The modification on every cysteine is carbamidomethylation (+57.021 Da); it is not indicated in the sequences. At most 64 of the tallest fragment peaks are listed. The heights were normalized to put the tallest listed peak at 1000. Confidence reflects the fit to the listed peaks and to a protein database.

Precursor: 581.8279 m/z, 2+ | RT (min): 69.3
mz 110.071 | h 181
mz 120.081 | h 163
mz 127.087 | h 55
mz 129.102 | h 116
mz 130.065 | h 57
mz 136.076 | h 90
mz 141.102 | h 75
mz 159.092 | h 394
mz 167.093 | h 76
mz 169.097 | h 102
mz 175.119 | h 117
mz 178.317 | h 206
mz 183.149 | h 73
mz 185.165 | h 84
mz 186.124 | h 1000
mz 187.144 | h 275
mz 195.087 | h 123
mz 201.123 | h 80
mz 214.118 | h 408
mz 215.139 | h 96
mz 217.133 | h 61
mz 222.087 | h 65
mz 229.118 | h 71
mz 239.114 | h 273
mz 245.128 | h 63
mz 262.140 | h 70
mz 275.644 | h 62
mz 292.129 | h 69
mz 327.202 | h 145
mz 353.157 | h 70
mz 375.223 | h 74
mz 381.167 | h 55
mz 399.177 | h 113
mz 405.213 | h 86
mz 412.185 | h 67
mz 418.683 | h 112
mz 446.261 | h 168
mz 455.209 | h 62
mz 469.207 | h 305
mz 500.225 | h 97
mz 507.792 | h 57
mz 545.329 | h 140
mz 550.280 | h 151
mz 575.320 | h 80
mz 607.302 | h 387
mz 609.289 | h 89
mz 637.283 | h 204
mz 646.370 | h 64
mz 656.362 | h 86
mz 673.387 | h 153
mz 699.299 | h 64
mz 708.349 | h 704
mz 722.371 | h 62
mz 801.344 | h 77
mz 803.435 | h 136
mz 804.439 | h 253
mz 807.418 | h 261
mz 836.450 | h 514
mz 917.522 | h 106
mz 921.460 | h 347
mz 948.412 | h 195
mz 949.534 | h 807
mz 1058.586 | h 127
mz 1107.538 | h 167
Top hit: NVLYQVALDK (confidence 0.99)
Modified residues: none | Formula: C53H87N13O16 | Error: +1.6 ppm | Matched intensity: 35% | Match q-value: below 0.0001 | Neutral mass: 1161.641 Da | Order not fixed by the main ion series: N1-V2, D9-K10
Matched peaks:
ion	m/z
a2	186.124
y8	949.534
y7	836.450
b2	214.118
y4	446.261
y6	673.387
b3	327.202
y5	545.329
y1-H2O	129.102
imm(Y)	136.076
internal LYQ	405.213
y6-NH3	656.362
y3	375.223
y2	262.140
Probably co-isolated: THNFHWNVTGPMFR, charge 3, m/z 581.94; its peaks: y1 175.119, b2 239.114, b3 353.157, b4 500.225, y4 550.280, y5 607.302, b5 637.283, y6 708.349, y7 807.418, y8 921.460, y9 1107.538

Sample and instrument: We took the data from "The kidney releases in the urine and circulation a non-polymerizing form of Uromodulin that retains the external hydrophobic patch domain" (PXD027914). Sample details: organism: Homo sapiens; method: Orbitrap Fusion Lumos, trypsin digest, EThcD. The enzyme used for digestion was trypsin. The peptide ions were fragmented by HCD.